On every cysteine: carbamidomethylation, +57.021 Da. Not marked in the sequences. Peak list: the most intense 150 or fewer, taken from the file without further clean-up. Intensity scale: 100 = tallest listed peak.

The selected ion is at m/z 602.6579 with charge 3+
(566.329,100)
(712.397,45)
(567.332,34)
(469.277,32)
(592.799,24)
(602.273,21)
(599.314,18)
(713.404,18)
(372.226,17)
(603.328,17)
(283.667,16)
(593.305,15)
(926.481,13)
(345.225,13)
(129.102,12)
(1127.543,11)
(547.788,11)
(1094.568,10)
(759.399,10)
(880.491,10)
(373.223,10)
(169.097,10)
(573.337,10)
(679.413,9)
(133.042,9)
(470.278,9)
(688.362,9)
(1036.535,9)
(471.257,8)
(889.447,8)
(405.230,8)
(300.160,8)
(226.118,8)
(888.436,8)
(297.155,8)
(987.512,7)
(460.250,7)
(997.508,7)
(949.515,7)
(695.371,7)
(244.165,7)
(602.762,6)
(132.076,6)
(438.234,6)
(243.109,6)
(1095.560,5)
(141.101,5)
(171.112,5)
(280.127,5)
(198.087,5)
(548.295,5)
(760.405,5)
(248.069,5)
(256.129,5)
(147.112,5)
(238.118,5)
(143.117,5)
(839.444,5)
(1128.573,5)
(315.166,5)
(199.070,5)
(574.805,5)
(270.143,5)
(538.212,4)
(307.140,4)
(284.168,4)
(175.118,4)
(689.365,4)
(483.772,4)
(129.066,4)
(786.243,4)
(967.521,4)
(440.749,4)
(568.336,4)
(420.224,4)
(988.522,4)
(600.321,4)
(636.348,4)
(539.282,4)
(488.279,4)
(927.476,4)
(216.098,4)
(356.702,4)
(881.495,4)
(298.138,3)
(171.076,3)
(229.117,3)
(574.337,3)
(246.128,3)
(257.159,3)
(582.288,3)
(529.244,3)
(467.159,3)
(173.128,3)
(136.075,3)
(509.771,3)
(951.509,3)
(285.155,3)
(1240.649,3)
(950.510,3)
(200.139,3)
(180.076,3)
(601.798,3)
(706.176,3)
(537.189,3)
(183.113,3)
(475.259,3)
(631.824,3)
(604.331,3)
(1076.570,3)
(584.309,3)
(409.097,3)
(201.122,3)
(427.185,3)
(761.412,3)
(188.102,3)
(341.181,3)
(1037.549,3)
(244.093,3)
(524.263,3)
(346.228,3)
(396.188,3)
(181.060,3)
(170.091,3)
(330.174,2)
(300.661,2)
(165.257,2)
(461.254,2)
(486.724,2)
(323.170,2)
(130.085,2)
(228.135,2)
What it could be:
1. KGEGVQLPASCLPPPQK (confidence 99%)
PTMs: only the fixed ones; Precursor error: +0.7 ppm; Backbone bonds with an ion: 12 of 16; Organism: Homo sapiens; Observed mass: 1804.952 Da
Assigned peaks: 129.102 -> y1-H2O+, 130.085 -> y1-NH3+, 133.042 -> imm C(cam), 147.112 -> y1+, 169.097 -> b2-NH3+, 200.139 -> internal VQ-CO, 226.118 -> internal PQ, 228.135 -> internal VQ, 238.118 -> internal PAS-H2O, 244.093 -> internal GEG, 248.069 -> internal SC, 256.129 -> internal PAS, 257.159 -> y2-H2O+, 283.667 -> y5++, 284.168 -> y5++ isotope, 285.155 -> internal GVQ, 297.155 -> b3-H2O+, 298.138 -> b3-NH3+, 300.160 -> b6++, 300.661 -> b6++ isotope, 315.166 -> b3+, 323.170 -> internal PPQ, 356.702 -> b7++, 372.226 -> y3+, 405.230 -> b8++, 420.224 -> y7++, 440.749 -> b9++, 469.277 -> y4+, 470.278 -> y4+ isotope, 471.257 -> b5+, 475.259 -> b10-H2O++, 529.244 -> internal PASCL, 539.282 -> y10-NH3++, 547.788 -> y10++, 548.295 -> y10++ isotope, 566.329 -> y5+, 567.332 -> y5+ isotope, 568.336 -> y5+ 2nd isotope, 582.288 -> b6-NH3+, 599.314 -> b6+, 600.321 -> b6+ isotope, 679.413 -> y6+, 695.371 -> b7-NH3+, 712.397 -> b7+, 713.404 -> b7+ isotope, 839.444 -> y7+, 880.491 -> b9+, 881.495 -> b9+ isotope, 926.481 -> y8+, 927.476 -> y8+ isotope, 949.515 -> b10-H2O+, 950.510 -> b10-H2O+ isotope, 951.509 -> b10-H2O+ 2nd isotope, 967.521 -> b10+, 997.508 -> y9+, 1076.570 -> y10-H2O+, 1094.568 -> y10+, 1095.560 -> y10+ isotope, 1127.543 -> b11+, 1240.649 -> b12+

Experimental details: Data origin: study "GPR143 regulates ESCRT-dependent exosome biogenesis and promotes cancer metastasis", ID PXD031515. Organism of origin: Homo sapiens. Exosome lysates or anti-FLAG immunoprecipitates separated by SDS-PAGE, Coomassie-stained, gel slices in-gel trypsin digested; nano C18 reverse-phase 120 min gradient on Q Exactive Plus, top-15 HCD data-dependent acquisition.